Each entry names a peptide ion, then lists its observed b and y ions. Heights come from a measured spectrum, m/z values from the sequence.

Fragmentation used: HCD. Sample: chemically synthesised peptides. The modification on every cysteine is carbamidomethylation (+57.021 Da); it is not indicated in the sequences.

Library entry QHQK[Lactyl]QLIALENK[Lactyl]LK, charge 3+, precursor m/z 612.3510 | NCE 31
147.113	61	y1
260.197	18	y2
297.653	15	b4(2+)
361.683	77	b5(2+)
394.183	25	b3
460.313	13	y3
474.767	5	b7(2+)
574.356	29	y4
703.398	64	y5
722.358	61	b5
785.464	3	y12(2+)
835.442	60	b6
887.520	100	y7
948.526	9	b7
1000.604	26	y8
1019.563	7	b8
1113.688	1	y9
1375.733	1	b11

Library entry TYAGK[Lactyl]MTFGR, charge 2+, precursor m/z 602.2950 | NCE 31
175.119	47	y1
232.140	9	y2
265.118	35	b2
297.150	4	b5(2+)
336.155	11	b3
379.209	9	y3
406.210	5	y6(2+)
434.721	2	y7(2+)
480.257	17	y4
515.239	2	b9(2+)
551.771	8	y9(2+)
611.297	27	y5
724.333	4	b6
811.413	6	y6
825.381	2	b7
868.435	47	y7
939.472	100	y8
1102.535	2	y9

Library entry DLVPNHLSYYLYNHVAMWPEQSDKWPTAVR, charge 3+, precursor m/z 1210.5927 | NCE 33
175.119	18	y1
229.118	54	b2
543.325	35	y5
658.338	7	b11(2+)
707.360	10	y12(2+)
729.404	12	y6
857.499	40	y7
865.420	14	b14(2+)
950.972	9	y16(2+)
972.526	8	y8
1059.558	15	y9
1187.617	12	y10
1316.659	8	y11
1413.712	100	y12
1599.791	26	y13
1730.832	10	y14
1801.869	22	y15

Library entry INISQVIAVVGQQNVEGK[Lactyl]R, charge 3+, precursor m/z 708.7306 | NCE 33
175.119	87	y1
228.134	100	b2
341.218	17	b3
375.235	9	y2
428.250	19	b4
432.257	66	y3
561.299	89	y4
643.347	16	y11(2+)
655.377	28	b6
774.410	42	y6
784.941	21	y14(2+)
839.499	17	b8
902.469	52	y7
938.567	11	b9
1087.549	66	y9
1186.617	33	y10
1356.723	12	y12

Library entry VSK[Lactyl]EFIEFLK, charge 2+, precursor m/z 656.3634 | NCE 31
147.113	89	y1
187.108	12	b2
260.197	27	y2
407.265	30	y3
453.234	8	b7(2+)
536.308	11	y4
563.313	9	y8(2+)
649.392	18	y5
776.419	12	b6
796.460	58	y6
905.461	6	b7
925.503	100	y7
1125.619	33	y8
1212.651	37	y9

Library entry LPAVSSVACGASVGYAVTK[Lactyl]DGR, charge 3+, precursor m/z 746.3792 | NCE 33
175.119	24	y1
211.144	4	b2
232.140	29	y2
282.181	4	b3
347.167	12	y3
374.203	3	y6(2+)
381.250	7	b4
547.283	23	y4
555.314	3	b6
648.331	52	y5
648.333	52	y12(2+)
654.382	9	b7
725.419	16	b8
747.400	54	y6
818.437	64	y7
942.471	11	b10
981.500	27	y8
1038.521	100	y9
1137.590	9	y10
1224.622	12	y11
1352.680	4	y13